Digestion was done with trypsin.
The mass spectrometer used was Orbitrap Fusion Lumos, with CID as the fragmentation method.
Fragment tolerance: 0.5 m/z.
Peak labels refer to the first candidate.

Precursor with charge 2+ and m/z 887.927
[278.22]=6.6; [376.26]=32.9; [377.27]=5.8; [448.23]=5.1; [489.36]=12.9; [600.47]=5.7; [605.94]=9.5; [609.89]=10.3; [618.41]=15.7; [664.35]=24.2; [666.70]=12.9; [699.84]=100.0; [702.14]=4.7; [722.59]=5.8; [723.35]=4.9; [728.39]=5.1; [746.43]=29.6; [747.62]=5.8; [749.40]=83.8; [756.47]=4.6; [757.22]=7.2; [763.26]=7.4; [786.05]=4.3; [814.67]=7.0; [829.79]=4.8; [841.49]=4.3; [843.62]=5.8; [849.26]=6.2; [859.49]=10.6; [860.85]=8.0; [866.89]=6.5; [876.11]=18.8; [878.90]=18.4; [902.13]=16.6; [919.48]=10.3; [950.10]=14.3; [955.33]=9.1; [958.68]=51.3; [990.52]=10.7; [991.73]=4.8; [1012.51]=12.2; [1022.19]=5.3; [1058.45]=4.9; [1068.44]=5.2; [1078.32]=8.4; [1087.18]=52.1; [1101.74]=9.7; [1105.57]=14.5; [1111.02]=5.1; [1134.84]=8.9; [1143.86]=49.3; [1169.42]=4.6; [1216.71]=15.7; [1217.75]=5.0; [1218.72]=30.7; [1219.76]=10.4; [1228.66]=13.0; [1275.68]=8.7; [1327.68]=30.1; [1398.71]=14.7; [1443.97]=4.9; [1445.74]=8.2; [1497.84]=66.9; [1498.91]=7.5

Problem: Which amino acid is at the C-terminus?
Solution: The residue is methionine (M).

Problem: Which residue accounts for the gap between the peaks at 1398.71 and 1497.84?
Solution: The gap comes to 99.13. The residue that fits is valine (V), residue mass 99.07.

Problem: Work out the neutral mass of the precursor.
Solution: The neutral mass is 1773.839 Da, from (m/z − 1.00728) × 2.

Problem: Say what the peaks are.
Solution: y2 = 278.22, y4 = 448.23, b2-H2O = 489.36, y7-NH3 = 746.43, y7-NH3+i = 747.62, y7 = 763.26, precursor-H2O^2 = 878.90, b6 = 1012.51, y10 = 1169.42, b8 = 1228.66, b9 = 1327.68, b10 = 1398.71, b11 = 1497.84, b11+i = 1498.91

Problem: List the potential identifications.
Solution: [TMT6plex]-NYVDQYSEVAVQM
ID confidence: 99%

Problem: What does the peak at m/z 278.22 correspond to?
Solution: Peak at m/z 278.22, assigned y2: the last 2 residues (QM), charge 1+.

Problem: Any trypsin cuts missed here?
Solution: None present.

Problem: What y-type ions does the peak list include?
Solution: y2, y4, y7 and y10.

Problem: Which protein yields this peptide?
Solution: Prosaposin (Psap, P10960), residues 242 to 254.